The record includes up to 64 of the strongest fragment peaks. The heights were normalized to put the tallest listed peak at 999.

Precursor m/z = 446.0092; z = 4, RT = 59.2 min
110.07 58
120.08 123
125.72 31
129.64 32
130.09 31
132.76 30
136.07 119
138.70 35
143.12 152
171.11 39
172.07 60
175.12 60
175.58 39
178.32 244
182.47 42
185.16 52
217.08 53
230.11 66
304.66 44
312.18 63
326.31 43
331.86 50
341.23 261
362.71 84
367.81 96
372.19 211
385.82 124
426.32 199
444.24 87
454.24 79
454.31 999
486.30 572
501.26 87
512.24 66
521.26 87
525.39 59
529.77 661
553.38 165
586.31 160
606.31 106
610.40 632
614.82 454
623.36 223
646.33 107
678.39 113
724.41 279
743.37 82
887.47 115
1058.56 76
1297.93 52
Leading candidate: RLAIVGLGNYTHPLTR (99%)
Mods: none | Calculated monoisotopic mass: 1780.0108 Da | Intensity explained: 74% | Bonds covered: 11 of 15 | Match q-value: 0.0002 | Order not shown by the fragments: R1-A3, P13-T15
Fragment matches: 110.07: immonium H, 136.07: immonium Y, 143.12: int GL-CO, 171.11: int GL, 172.07: int GN, 175.12: y1, 312.18: y5 2+, 341.23: b3, 362.71: y6 2+, 426.32: a4, 444.24: y7 2+, 454.31: b4, 486.30: y4, 501.26: y8 2+, 521.26: y9-NH3 2+, 529.77: y9 2+, 553.38: b5, 586.31: y10 2+, 606.31: y11-NH3 2+, 610.40: b6, 614.82: y11 2+, 623.36: y5, 724.41: y6, 887.47: y7

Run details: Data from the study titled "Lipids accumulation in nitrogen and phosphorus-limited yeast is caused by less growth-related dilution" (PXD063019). Organisms in this study: Yarrowia lipolytica and Rhodotorula toruloides. The sample: strain: IFO0880; material: cells; method: label-free data-dependent acquisition, Orbitrap Fusion Lumos. The enzyme used for digestion was trypsin. Acquired with HCD fragmentation.